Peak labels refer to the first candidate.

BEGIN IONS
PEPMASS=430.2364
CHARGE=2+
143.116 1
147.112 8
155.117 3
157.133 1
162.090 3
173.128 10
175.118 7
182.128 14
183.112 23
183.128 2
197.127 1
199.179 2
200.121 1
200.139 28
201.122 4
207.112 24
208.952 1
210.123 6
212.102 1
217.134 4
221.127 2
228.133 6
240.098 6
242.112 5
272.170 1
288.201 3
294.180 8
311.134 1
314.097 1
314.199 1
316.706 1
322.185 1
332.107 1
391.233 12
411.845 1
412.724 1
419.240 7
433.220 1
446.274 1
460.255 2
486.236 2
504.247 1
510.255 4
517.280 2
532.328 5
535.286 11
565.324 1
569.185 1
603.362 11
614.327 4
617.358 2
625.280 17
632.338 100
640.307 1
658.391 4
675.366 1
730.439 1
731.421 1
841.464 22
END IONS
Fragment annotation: 147.112: y1 +K, 294.180: y2 +F, 391.233: y3 +P, 535.286: y5 +GS, 632.338: y6 +P, 228.133: b2 +QV, 460.255: y4-H2O, 517.280: y5-H2O, 614.327: y6-H2O, 210.123: b2-H2O, 200.139: a2, 197.127: int(VP), 242.112: int(PGS), 486.236: int(PGSPF)
Candidate: QVPGSPFK
Reliability: confident
Elemental formula: C40H62N10O11
Calculated monoisotopic mass: 858.4600 Da
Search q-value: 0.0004
Protein: Filamin-A (FLNA, P21333)
Organism: Homo sapiens
Neutral mass: 858.458 Da

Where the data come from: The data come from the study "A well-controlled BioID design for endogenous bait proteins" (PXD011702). The analysed material came from Homo sapiens. Sample conditions: strain: HCT116; material: cells; treatment: doxorubicin and biotin; dose: doxorubicin 1 µM; biotin 50 µM; time: 24 h; medium: McCoy's 5A with dialyzed FBS; extract: streptavidin enrichment of biotinylated proteins. Protease: trypsin. Instrument | Q Exactive. Charge deconvolution was applied to those fragments whose charge was readable.